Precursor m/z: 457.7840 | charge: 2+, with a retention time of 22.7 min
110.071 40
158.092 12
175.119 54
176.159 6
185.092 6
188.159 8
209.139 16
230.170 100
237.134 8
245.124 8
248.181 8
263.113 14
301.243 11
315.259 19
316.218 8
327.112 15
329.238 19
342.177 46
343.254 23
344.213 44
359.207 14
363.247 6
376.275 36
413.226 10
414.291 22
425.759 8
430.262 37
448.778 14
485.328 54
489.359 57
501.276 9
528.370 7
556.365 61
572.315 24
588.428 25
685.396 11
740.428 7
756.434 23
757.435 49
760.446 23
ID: (+229.16)-LAAAPSR, good, 90%
Modifications: a TMT 6/10/11-plex tag on the N-terminus; Theoretical neutral mass: 913.5548 Da; Precursor mass error: -1.5 ppm; Share of listed intensity explained: 48%; Measured neutral mass: 913.553 Da; Order not shown by the fragments: P5-S6
Labelled peaks: 158.092 = y1-NH3, 175.119 = y1, 230.170 = whole tag, 245.124 = y2-NH3, 315.259 = a1, 342.177 = y3-NH3, 343.254 = b1, 359.207 = y3, 414.291 = b2, 448.778 = p-H2O²⁺, 485.328 = b3, 501.276 = y5, 528.370 = a4, 556.365 = b4, 572.315 = y6

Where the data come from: The study covers Homo sapiens and Mus musculus. Recorded for this sample: method: TMT isobaric labelling, high pH reversed-phase fractionation, nanoLC-MS/MS DDA; fraction: fraction 10. The proteins were cleaved with trypsin. The technique used to fragment the peptides was HCD.